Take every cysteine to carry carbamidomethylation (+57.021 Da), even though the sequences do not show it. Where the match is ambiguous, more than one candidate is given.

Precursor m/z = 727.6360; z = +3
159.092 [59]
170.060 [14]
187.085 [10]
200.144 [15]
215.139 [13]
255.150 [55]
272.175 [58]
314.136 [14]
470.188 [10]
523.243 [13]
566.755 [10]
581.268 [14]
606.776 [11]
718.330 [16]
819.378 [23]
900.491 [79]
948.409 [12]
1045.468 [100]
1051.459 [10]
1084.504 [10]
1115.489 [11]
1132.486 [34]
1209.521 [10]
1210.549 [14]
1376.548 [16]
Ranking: {"WLGM(+15.99)DWDESPETHENYR": "90%"}
Modifications: oxidation on M4
Calculated mass: 2179.8905 Da
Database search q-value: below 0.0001
Taxon: Streptococcus mutans
Measured neutral mass: 2179.886 Da
Explained peaks: 581.268 y4 | 718.330 y5 | 819.378 y6 | 948.409 y7 | 1045.468 y8 | 523.243 y8(2+) | 1132.486 y9 | 566.755 y9(2+) | 1376.548 y11 | 1115.489 y9-17 | 272.175 a2 | 314.136 int(ESP) | 159.092 imm. W

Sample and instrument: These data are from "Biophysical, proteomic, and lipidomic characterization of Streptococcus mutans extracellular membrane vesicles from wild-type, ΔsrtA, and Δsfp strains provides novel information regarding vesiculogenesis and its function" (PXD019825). Source organism: Streptococcus mutans serotype C. Experimental condition: material: cytoplasmic membrane; medium: Terleckyj defined medium; genotype: sfp deletion. Digested with trypsin. The data come from Q Exactive HF.